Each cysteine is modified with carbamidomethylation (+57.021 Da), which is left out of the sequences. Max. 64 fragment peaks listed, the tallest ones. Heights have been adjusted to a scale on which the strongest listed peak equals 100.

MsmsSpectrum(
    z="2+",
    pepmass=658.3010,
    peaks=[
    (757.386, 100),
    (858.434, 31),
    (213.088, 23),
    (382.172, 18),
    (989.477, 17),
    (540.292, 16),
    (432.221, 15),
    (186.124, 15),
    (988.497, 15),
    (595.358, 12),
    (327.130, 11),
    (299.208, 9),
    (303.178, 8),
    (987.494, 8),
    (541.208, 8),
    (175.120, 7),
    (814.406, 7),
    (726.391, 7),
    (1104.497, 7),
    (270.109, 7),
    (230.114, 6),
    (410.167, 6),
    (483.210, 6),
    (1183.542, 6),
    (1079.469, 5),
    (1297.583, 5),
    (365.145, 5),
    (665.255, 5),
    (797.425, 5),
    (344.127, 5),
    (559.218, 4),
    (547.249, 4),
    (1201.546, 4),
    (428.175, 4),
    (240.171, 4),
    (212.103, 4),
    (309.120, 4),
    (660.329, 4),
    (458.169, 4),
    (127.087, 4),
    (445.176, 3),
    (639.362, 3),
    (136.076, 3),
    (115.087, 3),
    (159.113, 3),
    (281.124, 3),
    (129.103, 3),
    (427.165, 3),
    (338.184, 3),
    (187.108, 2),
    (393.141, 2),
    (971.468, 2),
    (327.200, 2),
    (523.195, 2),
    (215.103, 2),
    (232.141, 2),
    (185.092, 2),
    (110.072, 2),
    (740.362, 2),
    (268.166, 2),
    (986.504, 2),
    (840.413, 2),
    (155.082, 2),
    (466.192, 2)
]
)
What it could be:
* GGPDMTPLDEAGR	near certain, 99%
Mods: none
Theoretical neutral mass: 1314.5874 Da
Precursor error: +0.0 ppm
Backbone bonds with an ion: 11 of 12
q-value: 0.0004
From protein: Uncharacterized protein (SMACR_03236, A0A8S9A1E8)
Observed mass: 1314.587 Da
Ion assignments: 175.120: y1, 232.141: y2, 303.178: y3, 432.221: y4, 547.249: y5, 660.329: y6, 757.386: y7, 858.434: y8, 989.477: y9, 1104.497: y10, 1201.546: y11, 212.103: b3, 327.130: b4, 458.169: b5, 559.218: b6, 740.362: y7-NH3, 840.413: y8-H2O, 971.468: y9-H2O, 1183.542: y11-H2O, 309.120: b4-H2O, 541.208: b6-H2O, 127.087: int. GP-CO, 155.082: int. GP, 185.092: int. PD-CO, 213.088: int. PD, 270.109: int. GPD, 344.127: int. PDM, 445.176: int. PDMT

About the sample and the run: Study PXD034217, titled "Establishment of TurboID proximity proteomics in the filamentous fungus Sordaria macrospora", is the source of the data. Origin (species): Sordaria macrospora. Mycelium ground in liquid nitrogen, lysed, SDS-denatured; biotinylated proteins enriched on Strep-Tactin Sepharose, short SDS-PAGE, in-gel trypsin digest, C18 StageTips; nanoLC C18 50 cm, Q Exactive HF, HCD, label-free quantification (MaxQuant). Recorded for this sample: material: mycelium; medium: Sordaria Westergaard's medium with 50 nM biotin and 40 mg/L arginine; time: 4 days growth; treatment: biotin boost 10 µM, 30 min; extract: biotin affinity purification (Strep-Tactin). Proteins were subjected to digestion with trypsin. Acquisition instrument: Q Exactive HF. Fragments with a clear isotope pattern were recalculated as singly charged ions.